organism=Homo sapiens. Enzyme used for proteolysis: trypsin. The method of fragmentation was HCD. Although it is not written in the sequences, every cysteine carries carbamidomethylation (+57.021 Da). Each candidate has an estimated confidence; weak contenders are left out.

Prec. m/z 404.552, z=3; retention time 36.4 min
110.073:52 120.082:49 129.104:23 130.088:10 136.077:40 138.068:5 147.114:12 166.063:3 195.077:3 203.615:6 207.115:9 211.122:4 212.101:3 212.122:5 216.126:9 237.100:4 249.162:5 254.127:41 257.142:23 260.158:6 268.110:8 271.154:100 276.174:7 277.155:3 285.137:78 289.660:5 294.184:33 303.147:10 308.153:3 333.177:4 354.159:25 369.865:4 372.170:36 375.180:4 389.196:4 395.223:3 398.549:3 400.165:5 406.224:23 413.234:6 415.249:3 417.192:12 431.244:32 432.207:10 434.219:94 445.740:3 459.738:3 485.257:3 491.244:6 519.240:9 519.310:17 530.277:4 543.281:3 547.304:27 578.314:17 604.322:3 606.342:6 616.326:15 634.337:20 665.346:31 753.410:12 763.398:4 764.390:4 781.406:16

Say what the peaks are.
147.114,y1 +K
294.184,y2 +F
431.244,y3 +H
216.126,y3^2
578.314,y4 +F
289.660,y4^2
665.346,y5 +S
333.177,y5^2
271.154,b2 +NR
434.219,b3 +Y
547.304,b4 +L
634.337,b5 +S
781.406,b6 +F
459.738,b7^2 +H
129.104,y1-H2O
130.088,y1-NH3
276.174,y2-H2O
277.155,y2-NH3
413.234,y3-H2O
254.127,b2-NH3
417.192,b3-NH3
530.277,b4-NH3
616.326,b5-H2O
763.398,b6-H2O
406.224,a3
519.310,a4
606.342,a5
753.410,a6
398.549,parent-H2O^3
257.142,FH-CO internal
285.137,FH internal
354.159,SFH-H2O internal
372.170,SFH internal
432.207,FHF internal
485.257,LSFH internal
519.240,SFHF internal
110.073,imm H
120.082,imm F
136.077,imm Y

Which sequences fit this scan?
NRYLSFHFK
Probability correct: 99%

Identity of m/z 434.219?
That peak, m/z 434.219, is b3: the first 3 residues (NRY), charge 1+.

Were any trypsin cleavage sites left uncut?
The peptide has 1, after R2.

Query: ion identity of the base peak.
m/z 271.154, ion b2, the first 2 residues (NR), charge 1+.